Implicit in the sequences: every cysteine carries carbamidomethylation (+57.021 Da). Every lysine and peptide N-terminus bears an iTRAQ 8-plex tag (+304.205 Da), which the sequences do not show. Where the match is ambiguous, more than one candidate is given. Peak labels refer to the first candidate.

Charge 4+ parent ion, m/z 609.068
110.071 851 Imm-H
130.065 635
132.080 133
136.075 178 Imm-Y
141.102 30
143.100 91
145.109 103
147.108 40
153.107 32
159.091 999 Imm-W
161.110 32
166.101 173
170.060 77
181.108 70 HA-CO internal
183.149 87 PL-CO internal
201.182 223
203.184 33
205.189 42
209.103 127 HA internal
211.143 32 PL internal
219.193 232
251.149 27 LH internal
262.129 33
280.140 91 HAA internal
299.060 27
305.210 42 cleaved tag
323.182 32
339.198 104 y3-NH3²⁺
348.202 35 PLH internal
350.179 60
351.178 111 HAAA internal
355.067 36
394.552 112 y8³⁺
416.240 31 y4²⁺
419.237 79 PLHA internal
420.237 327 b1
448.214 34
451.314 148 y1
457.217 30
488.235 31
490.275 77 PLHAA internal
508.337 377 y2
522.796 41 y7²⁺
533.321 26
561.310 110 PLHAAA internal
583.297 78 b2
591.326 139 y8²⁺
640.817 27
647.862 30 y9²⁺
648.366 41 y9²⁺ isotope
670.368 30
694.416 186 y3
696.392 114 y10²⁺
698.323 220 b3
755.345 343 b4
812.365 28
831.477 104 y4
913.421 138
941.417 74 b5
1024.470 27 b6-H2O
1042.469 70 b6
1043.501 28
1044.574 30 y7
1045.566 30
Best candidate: DYDGWTPLHAAAHWGK
Conf.: secure
Other candidates: none
PTMs: only the fixed ones; Formula: C99[13C]14H161N29[15N]2O29; Cleavages seen: 13 of 15; Neutral mass: 2432.243 Da; Order taken from the database: none

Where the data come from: Digested with trypsin. Mass spectrometer: Q Exactive.